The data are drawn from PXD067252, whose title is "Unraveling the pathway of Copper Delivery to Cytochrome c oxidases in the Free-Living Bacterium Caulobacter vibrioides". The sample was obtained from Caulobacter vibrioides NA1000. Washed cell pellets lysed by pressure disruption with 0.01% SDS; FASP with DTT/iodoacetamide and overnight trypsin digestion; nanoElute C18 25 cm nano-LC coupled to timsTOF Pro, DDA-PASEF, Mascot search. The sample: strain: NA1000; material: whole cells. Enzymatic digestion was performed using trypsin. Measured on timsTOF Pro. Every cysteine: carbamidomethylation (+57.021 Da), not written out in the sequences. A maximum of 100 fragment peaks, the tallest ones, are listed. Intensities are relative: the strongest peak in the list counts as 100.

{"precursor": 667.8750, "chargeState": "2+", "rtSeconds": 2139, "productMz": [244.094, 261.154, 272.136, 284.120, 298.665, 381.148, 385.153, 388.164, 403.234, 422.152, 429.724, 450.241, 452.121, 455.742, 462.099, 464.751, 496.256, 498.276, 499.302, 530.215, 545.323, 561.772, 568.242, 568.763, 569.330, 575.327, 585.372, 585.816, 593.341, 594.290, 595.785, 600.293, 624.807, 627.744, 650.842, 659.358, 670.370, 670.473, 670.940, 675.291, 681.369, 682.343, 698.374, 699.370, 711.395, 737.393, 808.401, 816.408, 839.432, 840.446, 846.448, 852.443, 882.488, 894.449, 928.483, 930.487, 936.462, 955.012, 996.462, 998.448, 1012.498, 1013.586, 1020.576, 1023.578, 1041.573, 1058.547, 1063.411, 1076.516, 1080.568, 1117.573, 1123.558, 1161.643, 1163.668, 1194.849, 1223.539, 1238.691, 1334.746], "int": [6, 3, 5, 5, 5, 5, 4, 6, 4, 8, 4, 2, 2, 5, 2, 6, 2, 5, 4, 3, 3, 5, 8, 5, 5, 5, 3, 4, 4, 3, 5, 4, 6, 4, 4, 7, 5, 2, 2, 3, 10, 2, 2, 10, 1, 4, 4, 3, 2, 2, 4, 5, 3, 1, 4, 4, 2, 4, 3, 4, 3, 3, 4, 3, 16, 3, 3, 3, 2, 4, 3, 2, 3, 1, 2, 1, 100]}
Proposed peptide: RDAALATASALFK
Probability: 90%
Other possibilities: none
Modified residues: none; Calculated mass: 1333.7354 Da; Precursor mass error: +0.0 ppm; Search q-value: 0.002; Species: Caulobacter vibrioides; Measured neutral mass: 1333.735 Da; Order taken from the database: R1-D2, A3-T7, A8-A10, F12-K13
Peak labels: 272.136 (b2+), 455.742 (b10-H2O++), 464.751 (b10++), 585.816 (b12-H2O++), 659.358 (precursor-NH3++), 681.369 (b7-H2O+), 682.343 (b7-NH3+), 699.370 (b7+), 839.432 (b9-H2O+), 928.483 (b10+), 1041.573 (b11+), 1334.746 (precursor+)